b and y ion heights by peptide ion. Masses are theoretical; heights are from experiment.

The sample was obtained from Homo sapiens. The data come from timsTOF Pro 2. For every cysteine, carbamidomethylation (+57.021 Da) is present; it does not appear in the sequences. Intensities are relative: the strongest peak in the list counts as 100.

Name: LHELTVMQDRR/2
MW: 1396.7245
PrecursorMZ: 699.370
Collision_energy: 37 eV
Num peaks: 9
331.220 90 y2
380.193 92 b3
594.325 99 b5
693.393 65 b6
824.433 69 b7
905.462 93 y7
1018.546 65 y8
1067.519 58 b9
1147.589 100 y9

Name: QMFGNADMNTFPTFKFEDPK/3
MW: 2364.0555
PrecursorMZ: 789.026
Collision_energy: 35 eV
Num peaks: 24
244.166 26 y2
260.106 51 b2
359.193 30 y3
407.175 61 b3
464.196 43 b4
506.261 78 y8(2+)
554.787 50 y9(2+)
578.239 21 b5
635.304 34 y5
649.276 25 b6
735.867 47 y12(2+)
763.398 24 y6
801.387 33 y13(2+)
858.901 27 y14(2+)
865.887 35 b15(2+)
894.419 38 y15(2+)
951.441 52 y16(2+)
979.951 100 y17(2+)
1053.485 64 y18(2+)
1108.567 24 y9
1110.434 28 b10
1119.006 48 y19(2+)
1257.503 19 b11
1356.683 30 y11

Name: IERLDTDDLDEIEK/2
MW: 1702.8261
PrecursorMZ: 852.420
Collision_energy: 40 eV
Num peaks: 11
518.282 78 y4
627.346 100 b5
633.309 75 y5
728.394 79 b6
746.393 51 y6
843.421 81 b7
861.420 34 y7
1071.532 51 b9
1186.559 31 b10
1315.601 54 b11
1557.728 21 b13

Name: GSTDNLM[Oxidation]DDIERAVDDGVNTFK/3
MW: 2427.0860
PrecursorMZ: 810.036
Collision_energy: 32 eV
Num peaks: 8
294.181 86 y2
475.178 64 b5
682.293 94 b12(2+)
717.812 95 b13(2+)
789.892 74 y14(2+)
824.860 100 b15(2+)
895.416 40 y8
920.923 97 y16(2+)

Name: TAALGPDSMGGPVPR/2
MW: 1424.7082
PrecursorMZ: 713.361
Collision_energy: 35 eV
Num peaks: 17
244.129 67 b3
272.172 44 y2
357.213 30 b4
414.235 69 b5
525.314 56 y5
582.336 42 y6
713.346 95 b8
713.376 48 y7
800.408 52 y8
844.387 39 b9
915.435 59 y9
1012.488 100 y10
1055.483 26 b12
1069.510 89 y11
1154.551 34 b13
1182.594 57 y12
1253.631 5 y13

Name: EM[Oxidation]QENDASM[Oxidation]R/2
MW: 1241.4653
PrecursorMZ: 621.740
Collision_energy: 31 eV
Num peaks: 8
277.085 71 b2
409.186 100 y3
480.223 85 y4
595.250 82 y5
709.293 38 y6
838.336 67 y7
921.325 45 b8
966.395 43 y8

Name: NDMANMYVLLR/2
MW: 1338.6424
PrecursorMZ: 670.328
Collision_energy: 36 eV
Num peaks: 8
361.118 73 b3
432.155 63 b4
500.355 53 y4
663.419 47 y5
794.459 62 y6
908.502 100 y7
979.539 53 y8
1225.607 26 y10

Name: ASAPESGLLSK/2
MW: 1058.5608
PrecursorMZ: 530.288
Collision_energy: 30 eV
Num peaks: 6
460.313 79 y4
517.334 81 y5
604.366 100 y6
733.409 93 y7
830.462 95 y8
901.499 60 y9

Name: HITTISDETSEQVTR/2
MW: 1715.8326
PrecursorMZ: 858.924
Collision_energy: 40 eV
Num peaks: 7
566.330 75 b5
632.336 7 y5
653.362 100 b6
949.458 20 y8
998.479 56 b9
1151.517 61 y10
1466.697 35 y13